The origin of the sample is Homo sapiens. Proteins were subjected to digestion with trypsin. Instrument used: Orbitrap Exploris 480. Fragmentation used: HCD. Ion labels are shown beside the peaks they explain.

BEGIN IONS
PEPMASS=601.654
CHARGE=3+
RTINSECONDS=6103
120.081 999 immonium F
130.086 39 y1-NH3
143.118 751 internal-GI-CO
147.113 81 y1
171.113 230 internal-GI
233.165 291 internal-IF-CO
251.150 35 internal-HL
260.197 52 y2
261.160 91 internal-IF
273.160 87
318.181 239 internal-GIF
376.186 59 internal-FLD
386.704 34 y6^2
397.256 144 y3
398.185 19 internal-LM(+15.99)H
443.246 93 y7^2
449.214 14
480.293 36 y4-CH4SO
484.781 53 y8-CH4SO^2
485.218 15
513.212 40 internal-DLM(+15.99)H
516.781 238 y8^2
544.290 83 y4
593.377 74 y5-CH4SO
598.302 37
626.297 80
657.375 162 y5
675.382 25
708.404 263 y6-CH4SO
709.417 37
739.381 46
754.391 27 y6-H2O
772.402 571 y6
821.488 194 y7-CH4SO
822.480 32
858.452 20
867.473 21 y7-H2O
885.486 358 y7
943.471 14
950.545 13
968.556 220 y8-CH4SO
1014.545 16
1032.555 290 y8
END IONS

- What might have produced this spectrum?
  - DLRDTGIFLDLM(+15.99)HLK - 99%

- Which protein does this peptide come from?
  X-ray repair cross-complementing protein 6 (XRCC6, P12956), residues 192 to 206.